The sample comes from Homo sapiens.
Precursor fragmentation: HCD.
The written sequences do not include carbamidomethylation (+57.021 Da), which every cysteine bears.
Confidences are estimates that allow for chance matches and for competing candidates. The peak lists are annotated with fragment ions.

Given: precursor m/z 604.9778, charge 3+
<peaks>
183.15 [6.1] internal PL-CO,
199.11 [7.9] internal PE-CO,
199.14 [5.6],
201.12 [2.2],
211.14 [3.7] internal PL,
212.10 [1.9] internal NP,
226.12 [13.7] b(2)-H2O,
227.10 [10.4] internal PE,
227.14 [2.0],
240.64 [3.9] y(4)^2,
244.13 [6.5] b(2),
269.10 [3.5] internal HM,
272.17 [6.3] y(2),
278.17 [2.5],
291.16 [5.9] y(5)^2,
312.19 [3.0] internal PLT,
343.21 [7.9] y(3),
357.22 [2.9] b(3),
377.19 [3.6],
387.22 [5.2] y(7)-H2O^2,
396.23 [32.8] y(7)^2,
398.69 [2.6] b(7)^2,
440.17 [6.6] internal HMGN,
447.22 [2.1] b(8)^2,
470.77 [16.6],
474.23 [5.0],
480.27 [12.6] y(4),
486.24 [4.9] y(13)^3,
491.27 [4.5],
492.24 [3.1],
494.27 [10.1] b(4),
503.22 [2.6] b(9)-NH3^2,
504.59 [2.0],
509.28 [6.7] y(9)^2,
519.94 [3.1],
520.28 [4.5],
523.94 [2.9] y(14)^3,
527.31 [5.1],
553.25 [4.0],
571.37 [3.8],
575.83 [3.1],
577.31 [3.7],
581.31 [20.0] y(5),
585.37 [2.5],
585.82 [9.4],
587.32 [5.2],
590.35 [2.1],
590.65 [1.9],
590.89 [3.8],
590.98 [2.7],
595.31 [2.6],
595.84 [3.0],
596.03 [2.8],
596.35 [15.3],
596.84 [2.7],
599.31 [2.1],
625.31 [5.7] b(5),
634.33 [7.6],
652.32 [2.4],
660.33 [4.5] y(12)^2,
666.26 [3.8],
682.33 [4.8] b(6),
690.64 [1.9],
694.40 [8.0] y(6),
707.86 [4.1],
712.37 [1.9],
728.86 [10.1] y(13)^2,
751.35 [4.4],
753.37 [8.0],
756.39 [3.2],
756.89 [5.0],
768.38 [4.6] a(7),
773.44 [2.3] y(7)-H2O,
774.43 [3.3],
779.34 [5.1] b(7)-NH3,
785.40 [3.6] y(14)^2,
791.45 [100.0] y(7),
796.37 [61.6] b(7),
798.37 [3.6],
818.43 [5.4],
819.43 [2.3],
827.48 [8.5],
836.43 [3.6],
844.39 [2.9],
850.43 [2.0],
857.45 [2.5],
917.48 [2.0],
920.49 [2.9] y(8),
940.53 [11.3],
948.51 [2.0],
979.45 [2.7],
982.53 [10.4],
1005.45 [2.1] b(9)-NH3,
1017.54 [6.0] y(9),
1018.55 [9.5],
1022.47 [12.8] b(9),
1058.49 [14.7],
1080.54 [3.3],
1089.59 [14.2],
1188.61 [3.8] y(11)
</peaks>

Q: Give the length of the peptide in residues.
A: Its length is 16 residues.

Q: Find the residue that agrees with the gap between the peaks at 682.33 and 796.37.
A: The separation is 114.04, consistent with asparagine (N) at residue mass 114.04.

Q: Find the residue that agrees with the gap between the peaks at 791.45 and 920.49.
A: Here the gap is 129.04, a match for glutamate (E) with its residue mass of 129.04.

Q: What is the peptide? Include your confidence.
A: (+43.01)-TVIHMGNPEPLTHAPR
ID confidence: very strong